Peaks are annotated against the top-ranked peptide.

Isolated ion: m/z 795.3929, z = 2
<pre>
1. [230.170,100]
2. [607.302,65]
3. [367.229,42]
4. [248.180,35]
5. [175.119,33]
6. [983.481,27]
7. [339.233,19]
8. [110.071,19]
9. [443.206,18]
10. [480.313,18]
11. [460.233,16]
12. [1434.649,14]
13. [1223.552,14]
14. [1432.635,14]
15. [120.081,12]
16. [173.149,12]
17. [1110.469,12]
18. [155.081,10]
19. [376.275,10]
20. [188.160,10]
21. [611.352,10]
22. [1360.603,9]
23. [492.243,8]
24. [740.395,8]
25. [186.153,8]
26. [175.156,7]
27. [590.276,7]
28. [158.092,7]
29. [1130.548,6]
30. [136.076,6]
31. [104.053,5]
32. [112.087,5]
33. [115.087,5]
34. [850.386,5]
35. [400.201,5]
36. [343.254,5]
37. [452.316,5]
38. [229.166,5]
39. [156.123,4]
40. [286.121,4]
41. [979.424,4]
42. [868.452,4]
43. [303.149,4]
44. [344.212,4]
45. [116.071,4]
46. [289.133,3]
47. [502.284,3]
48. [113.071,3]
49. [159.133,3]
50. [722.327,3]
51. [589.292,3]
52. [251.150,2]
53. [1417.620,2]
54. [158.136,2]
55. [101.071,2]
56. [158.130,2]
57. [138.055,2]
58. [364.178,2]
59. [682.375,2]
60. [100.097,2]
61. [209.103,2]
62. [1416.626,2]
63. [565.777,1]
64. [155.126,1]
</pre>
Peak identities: 175.119 (y1), 460.233 (y4), 607.302 (y5), 722.327 (y6), 850.386 (y7), 979.424 (y8), 1110.469 (y9), 1223.552 (y10), 367.229 (b1), 480.313 (b2), 611.352 (b3), 740.395 (b4), 868.452 (b5), 983.481 (b6), 492.243 (b6++), 1130.548 (b7), 565.777 (b7++), 158.092 (y1-NH3), 289.133 (y2-NH3), 443.206 (y4-NH3), 590.276 (y5-NH3), 339.233 (a1), 452.316 (a2), 155.081 (int PG), 286.121 (int PGM), 101.071 (imm(Q)), 104.053 (imm(M)), 110.071 (imm(H)), 112.087 (imm(R-NH3)), 120.081 (imm(F)), 230.170 (cleaved tag)
Suggested sequence: [+229.1629]-HLMEQDFPGMR
Probability correct: 0.99
Runners-up: nothing close
Share of listed intensity explained: 72%
Cleavages seen: 8 of 10
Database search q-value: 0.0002
Protein match: EH domain-containing protein 1 (EHD1, I3JCP4)
Position in protein: 76-86
Species: Oreochromis niloticus
Measured neutral mass: 1588.771 Da

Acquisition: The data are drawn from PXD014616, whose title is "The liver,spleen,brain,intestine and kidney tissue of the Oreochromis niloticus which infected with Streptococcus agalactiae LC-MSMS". Species: Oreochromis niloticus niloticus. Sample details: fraction: 10. For digestion, trypsin was used. Fragment spectra were generated by HCD and measured on Q Exactive.